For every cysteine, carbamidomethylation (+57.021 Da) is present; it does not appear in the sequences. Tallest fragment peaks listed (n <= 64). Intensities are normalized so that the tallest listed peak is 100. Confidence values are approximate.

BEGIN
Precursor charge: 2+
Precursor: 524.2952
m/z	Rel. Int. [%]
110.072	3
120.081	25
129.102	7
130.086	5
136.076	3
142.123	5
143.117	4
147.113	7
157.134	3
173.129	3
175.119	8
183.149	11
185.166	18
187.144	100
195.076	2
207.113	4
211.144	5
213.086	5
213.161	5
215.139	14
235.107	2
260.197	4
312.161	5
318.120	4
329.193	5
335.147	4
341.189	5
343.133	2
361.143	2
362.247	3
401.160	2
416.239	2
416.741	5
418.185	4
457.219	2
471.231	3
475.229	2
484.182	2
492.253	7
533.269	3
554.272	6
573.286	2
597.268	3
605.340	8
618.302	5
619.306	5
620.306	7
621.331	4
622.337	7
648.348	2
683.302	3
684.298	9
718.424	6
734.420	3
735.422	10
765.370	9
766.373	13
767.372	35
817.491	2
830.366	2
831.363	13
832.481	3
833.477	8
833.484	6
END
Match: ETVLLYPGR
Assignment confidence: probable, 90%
Also possible: none found
PTMs: none; Precursor mass error: -0.2 ppm; Matched intensity: 10%; Bonds covered: 6 of 8; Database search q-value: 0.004
Assigned peaks: y1 = 175.119 | y3 = 329.193 | y4 = 492.253 | y5 = 605.340 | y6 = 718.424 | y7 = 817.491 | y4-17 = 475.229 | b2-18 = 213.086 | Y immonium = 136.076

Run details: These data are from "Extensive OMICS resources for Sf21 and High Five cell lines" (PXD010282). The study covers Spodoptera frugiperda and Trichoplusia ni. Recorded for this sample: strain: Sf21; material: cells; extract: tryptic peptides, high pH reversed-phase prefractionated; method: MaxQuant Andromeda peak list, HCD FTMS. The enzyme used for digestion was trypsin. Fragments with a clear isotope pattern were recalculated as singly charged ions.